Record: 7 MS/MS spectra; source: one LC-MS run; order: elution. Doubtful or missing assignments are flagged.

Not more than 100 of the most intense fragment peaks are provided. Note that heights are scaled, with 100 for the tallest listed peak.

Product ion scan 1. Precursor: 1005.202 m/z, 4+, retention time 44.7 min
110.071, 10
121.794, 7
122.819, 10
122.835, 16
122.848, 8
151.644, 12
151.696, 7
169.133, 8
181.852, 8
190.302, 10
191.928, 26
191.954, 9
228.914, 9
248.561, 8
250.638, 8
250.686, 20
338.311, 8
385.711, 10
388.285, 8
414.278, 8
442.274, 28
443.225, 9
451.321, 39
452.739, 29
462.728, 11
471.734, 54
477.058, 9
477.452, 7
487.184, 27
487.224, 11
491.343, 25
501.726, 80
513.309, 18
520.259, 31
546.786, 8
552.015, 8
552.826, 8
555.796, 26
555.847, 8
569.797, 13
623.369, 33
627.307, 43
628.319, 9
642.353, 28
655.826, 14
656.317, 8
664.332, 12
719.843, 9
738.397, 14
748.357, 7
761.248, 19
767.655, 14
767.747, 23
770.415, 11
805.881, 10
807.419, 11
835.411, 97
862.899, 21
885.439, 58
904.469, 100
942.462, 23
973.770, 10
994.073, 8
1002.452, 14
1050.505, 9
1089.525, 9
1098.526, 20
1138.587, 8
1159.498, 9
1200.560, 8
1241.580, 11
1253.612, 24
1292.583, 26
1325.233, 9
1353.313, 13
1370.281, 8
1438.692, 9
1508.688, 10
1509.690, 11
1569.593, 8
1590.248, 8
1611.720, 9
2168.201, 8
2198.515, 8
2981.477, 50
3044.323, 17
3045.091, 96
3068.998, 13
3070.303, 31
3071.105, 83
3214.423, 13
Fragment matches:
  451.321 y_1 +K[+304.2071]
  623.369 y_3 +GD
  738.397 y_4 +D
  1002.452 y_6 +PS[+79.9663]
  501.726 y_6++
  442.274 b_1 +[+304.2071]-H
  513.309 b_2 +A
  642.353 b_3 +E
  770.415 b_4 +Q
  385.711 b_4++
  885.439 b_5 +N[+0.9840]
  443.225 b_5++
  942.462 b_6 +G
  471.734 b_6++
  520.259 b_7++ +P
  1138.587 b_8 +V
  569.797 b_8++
  1253.612 b_9 +D
  627.307 b_9++
  655.826 b_10++ +G
  1438.692 b_11 +Q
  719.843 b_11++
  748.357 b_12++ +G
  805.881 b_13++ +D
  862.899 b_14++ +N
  1508.688 b_28++
  807.419 y_5-H3PO4
  904.469 y_6-H3PO4
  452.739 y_6-H3PO4++
  1098.526 y_20-H3PO4++
  1241.580 y_23-H3PO4++
  462.728 b_6-H2O++
  414.278 a_1
  110.071 immonium H
Peptide: [+304.2071]-HAEQN[+0.9840]GPVDGQGDNPGSQAAEHGADTAVPS[+79.9663]DGDK[+304.2071] 90%

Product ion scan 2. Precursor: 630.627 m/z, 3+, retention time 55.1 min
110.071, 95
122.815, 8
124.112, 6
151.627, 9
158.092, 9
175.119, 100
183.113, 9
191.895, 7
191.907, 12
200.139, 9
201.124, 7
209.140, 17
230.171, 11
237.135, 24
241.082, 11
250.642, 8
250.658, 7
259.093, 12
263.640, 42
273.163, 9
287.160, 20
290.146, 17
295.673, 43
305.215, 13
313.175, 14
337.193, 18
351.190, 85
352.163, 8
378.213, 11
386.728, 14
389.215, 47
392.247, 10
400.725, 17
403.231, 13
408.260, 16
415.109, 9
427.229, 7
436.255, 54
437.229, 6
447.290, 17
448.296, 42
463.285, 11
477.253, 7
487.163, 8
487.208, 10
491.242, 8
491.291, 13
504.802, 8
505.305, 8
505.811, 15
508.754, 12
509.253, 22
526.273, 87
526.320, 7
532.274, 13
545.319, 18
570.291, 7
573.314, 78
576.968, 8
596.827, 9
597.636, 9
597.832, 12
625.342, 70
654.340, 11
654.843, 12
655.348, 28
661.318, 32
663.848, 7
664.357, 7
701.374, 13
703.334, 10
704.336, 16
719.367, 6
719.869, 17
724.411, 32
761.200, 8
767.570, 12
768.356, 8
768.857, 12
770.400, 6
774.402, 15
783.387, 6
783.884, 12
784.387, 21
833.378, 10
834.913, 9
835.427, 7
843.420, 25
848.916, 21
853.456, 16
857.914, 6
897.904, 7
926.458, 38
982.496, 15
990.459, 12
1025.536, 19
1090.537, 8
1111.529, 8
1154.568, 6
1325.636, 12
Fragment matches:
  175.119 y_1 +R
  403.231 y_3 +VE
  532.274 y_4 +E
  661.318 y_5 +E
  774.402 y_6 +I
  436.255 b_1 +[+304.2071]-M
  573.314 b_2 +H
  287.160 b_2++
  701.374 b_3 +Q
  351.190 b_3++
  400.725 b_4++ +V
  158.092 y_1-NH3
  843.420 y_7-H3PO4
  990.459 y_8-H3PO4
  508.754 b_6-H3PO4++
  408.260 a_1
  545.319 a_2
  110.071 immonium H
  305.215 tag ion
  509.253 b_6-H3PO4++ isotope
Peptide: [+304.2071]-MHQVM[+15.9949]S[+79.9663]IEEVER picked at isotope +2 99%

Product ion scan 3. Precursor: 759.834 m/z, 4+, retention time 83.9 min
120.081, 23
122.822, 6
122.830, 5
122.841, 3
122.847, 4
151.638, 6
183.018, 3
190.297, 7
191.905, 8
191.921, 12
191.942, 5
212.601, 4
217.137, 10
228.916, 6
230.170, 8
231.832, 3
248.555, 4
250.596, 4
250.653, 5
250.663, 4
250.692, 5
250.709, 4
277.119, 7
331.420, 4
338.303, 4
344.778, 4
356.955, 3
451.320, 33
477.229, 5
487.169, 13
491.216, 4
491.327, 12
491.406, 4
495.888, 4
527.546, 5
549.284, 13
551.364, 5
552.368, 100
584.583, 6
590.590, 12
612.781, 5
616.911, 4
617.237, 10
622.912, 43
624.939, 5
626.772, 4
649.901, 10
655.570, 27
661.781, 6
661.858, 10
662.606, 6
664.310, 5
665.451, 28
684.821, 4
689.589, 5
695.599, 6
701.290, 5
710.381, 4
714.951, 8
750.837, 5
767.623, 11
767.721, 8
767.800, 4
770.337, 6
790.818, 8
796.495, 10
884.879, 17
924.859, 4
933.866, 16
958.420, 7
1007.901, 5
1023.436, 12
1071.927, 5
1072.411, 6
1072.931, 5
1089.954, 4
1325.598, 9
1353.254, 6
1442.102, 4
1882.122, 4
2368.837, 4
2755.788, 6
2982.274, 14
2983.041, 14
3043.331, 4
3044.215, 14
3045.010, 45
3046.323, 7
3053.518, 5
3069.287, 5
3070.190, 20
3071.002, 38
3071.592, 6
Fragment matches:
  451.320 y_1 +K[+304.2071]
  552.368 y_2 +T
  665.451 y_3 +I
  796.495 y_4 +M
  549.284 b_2 +[+304.2071]-ED
  664.310 b_3 +D
  626.772 b_7++
  617.237 b_13+++
  655.570 b_14+++ +D
  790.818 b_11-H3PO4++
  933.866 b_14-H3PO4++
  1071.927 b_16-H3PO4++
  120.081 immonium F
Peptide: [+304.2071]-EDDRS[+79.9663]QHS[+79.9663]SGN[+0.9840]GNDFEMITK[+304.2071] 85%; other 15%

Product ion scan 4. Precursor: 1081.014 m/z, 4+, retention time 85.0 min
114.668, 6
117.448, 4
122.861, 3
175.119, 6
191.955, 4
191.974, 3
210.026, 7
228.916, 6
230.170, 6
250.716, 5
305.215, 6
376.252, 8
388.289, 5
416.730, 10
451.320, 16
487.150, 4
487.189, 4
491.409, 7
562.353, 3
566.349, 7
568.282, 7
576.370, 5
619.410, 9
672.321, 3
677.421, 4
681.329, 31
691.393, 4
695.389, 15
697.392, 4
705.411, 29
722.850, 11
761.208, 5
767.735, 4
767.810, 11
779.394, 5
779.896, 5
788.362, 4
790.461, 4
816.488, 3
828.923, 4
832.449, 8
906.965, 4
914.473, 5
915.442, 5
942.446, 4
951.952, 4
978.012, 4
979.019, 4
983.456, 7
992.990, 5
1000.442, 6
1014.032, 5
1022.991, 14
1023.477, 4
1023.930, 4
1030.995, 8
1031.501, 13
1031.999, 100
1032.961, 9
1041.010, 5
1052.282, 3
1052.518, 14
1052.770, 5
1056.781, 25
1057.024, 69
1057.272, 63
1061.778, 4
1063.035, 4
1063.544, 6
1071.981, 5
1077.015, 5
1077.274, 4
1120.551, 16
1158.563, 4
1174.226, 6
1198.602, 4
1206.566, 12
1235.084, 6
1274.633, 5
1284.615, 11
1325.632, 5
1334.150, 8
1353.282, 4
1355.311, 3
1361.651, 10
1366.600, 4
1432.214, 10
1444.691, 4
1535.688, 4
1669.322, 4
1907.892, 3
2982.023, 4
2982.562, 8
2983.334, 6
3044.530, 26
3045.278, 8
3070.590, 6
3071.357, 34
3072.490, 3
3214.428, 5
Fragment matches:
  451.320 y_1 +K[+304.2071]
  566.349 y_2 +D
  695.389 y_3 +E
  832.449 y_4 +H
  416.730 y_4++
  568.282 y_7++ +SSE
  1361.651 y_9 +PE
  681.329 y_9++
  376.252 b_1 +[+304.2071]-A
  576.370 b_3 +SI
  705.411 b_4 +E
  915.442 b_13++
  1063.035 b_16++ +PVV
  1120.551 b_17++ +N[+0.9840]
  1031.501 y_6-NH3
  672.321 y_9-H2O++
  1444.691 y_10-H3PO4
  722.850 y_10-H3PO4++
  779.394 y_11-H3PO4++
  828.923 y_12-H3PO4++
  906.965 y_14-H3PO4++
  677.421 a_4
  305.215 tag ion
  779.896 y_11-H3PO4++ isotope
  1063.544 b_16++ isotope
Peptide: [+304.2071]-ASIEPPEEEEEERPVVN[+0.9840]GNGVVIT[+79.9663]PESSEHEDK[+304.2071] 70%; [+304.2071]-ASIEPPEEEEEERPVVNGN[+0.9840]GVVIT[+79.9663]PESSEHEDK[+304.2071] 15%

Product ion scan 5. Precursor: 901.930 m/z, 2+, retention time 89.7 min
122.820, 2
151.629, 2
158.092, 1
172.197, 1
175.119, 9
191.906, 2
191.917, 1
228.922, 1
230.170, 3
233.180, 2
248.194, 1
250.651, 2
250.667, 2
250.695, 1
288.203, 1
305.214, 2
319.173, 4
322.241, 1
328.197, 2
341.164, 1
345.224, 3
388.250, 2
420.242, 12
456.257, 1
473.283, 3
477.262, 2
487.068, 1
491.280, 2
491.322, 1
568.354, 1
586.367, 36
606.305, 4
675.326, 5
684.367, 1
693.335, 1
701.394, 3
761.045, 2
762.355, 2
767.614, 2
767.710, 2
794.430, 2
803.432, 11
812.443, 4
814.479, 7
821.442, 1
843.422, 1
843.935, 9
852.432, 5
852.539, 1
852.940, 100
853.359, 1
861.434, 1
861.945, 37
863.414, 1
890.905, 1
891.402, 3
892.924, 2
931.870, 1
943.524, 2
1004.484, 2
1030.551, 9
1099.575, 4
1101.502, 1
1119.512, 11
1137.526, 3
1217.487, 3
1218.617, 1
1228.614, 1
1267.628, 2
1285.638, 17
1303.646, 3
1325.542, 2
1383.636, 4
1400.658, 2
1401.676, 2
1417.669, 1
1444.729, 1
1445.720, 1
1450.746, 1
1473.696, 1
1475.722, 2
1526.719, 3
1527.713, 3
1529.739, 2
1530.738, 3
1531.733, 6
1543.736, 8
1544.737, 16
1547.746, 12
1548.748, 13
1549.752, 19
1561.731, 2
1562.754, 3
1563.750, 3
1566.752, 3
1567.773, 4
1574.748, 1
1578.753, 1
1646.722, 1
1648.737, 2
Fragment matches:
  175.119 y_1 +R
  288.203 y_2 +I
  345.224 y_3 +G
  473.283 y_4 +Q
  586.367 y_5 +L
  701.394 y_6 +D
  814.479 y_7 +L
  943.524 y_8 +E
  1030.551 y_9 +S
  420.242 b_1 +[+304.2071]-N[+0.9840]
  477.262 b_2 +G
  606.305 b_3 +E
  1217.487 b_8
  158.092 y_1-NH3
  328.197 y_3-NH3
  456.257 y_4-NH3
  684.367 y_6-NH3
  1099.575 y_10-H3PO4
  1228.614 y_11-H3PO4
  1285.638 y_12-H3PO4
  675.326 b_4-H3PO4
  762.355 b_5-H3PO4
  891.402 b_6-H3PO4
  1004.484 b_7-H3PO4
  1119.512 b_8-H3PO4
  1417.669 b_11-H3PO4
  852.940 precursor-H3PO4++
  892.924 precursor-H2O++
  305.214 tag ion
Peptide: [+304.2071]-N[+0.9840]GES[+79.9663]SELDLQGIR 90%

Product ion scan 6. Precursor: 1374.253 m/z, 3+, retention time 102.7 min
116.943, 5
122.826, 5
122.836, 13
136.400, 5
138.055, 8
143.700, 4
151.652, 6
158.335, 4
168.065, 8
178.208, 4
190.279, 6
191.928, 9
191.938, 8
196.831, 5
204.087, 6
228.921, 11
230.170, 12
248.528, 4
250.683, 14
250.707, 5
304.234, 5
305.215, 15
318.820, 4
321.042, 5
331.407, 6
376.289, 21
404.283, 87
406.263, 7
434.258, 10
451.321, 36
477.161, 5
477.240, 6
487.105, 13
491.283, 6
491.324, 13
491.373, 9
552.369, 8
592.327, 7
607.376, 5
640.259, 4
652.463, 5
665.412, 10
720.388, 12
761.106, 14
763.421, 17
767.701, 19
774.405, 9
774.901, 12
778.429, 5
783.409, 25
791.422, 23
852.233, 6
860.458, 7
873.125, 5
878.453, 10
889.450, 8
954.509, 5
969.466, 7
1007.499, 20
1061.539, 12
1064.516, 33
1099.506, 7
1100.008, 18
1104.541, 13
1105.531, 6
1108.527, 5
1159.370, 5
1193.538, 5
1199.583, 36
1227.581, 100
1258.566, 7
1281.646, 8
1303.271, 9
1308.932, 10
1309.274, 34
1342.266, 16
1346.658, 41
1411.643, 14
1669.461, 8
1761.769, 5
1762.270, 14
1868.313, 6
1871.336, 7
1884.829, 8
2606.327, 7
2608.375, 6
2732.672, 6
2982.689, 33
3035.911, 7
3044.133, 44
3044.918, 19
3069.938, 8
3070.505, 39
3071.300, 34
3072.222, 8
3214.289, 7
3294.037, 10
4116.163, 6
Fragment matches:
  451.321 y_1 +K[+304.2071]
  665.412 y_3 +VD
  954.509 y_6 +SSD
  1281.646 y_9 +PTE
  783.409 y_11++ +QR
  889.450 y_13++ +PN[+0.9840]
  969.466 y_14++ +C[+57.0215]
  1099.506 y_16++ +ME
  404.283 b_1 +[+304.2071]-V
  1104.541 b_7
  763.421 y_4-NH3
  774.405 y_11-H2O++
  774.901 y_11-NH3++
  376.289 a_1
  305.215 tag ion
Peptide: [+304.2071]-VPTEEEDGS[+79.9663]S[+79.9663]LEADMEC[+57.0215]PN[+0.9840]QRPTESSDVDK[+304.2071] 90%

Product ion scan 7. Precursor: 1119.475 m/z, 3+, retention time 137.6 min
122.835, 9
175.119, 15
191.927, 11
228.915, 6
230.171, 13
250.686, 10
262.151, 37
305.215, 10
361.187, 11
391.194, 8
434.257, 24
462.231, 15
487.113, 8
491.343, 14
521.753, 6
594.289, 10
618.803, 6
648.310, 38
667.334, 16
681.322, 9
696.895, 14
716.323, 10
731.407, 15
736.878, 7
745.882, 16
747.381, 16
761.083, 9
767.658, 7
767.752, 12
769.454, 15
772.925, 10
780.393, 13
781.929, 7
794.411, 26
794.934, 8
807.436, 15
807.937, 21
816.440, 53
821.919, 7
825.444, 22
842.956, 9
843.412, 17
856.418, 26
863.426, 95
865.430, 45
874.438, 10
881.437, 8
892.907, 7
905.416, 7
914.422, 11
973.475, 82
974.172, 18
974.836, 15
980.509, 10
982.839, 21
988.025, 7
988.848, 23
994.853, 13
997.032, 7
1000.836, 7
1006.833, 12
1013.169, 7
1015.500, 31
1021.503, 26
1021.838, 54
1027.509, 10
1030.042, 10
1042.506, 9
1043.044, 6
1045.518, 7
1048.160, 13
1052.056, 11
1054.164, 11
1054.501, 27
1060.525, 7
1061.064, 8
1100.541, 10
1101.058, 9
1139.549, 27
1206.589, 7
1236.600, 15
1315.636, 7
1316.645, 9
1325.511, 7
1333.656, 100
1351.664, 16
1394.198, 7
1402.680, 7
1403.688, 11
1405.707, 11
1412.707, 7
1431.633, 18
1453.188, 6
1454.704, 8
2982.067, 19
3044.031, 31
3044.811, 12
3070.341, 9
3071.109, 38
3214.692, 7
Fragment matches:
  175.119 y_1 +R
  262.151 y_2 +S
  391.194 y_3 +E
  462.231 y_4 +A
  648.310 y_5 +W
  747.381 y_6 +V
  973.475 y_8 +PE
  1431.633 y_12
  716.323 y_12++
  434.257 b_1 +[+304.2071]-E
  594.289 b_2 +C[+57.0215]
  681.322 b_3 +S
  794.411 b_4 +L
  745.882 b_7++ +S[+79.9663]PK[+304.2071]
  521.753 y_9-H3PO4++
  1139.549 y_10-H3PO4
  1236.600 y_11-H3PO4
  618.803 y_11-H3PO4++
  1333.656 y_12-H3PO4
  667.334 y_12-H3PO4++
  863.426 b_5-H3PO4
  696.895 b_7-H3PO4++
  736.878 b_7-H2O++
  780.393 b_8-H3PO4++
  914.422 b_10-H3PO4++
  305.215 tag ion
Peptide: [+304.2071]-EC[+57.0215]SLS[+79.9663]PK[+304.2071]S[+79.9663]TS[+79.9663]PPPS[+79.9663]PEVWAESR 90%

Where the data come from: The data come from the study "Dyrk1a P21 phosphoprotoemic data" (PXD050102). The biological material was derived from Mus musculus. Conditions of this sample: material: whole brain; time: postnatal day 21; extract: phosphopeptide immunoaffinity enrichment. For digestion, trypsin was used. Fragment spectra were generated by HCD and measured on Orbitrap Fusion.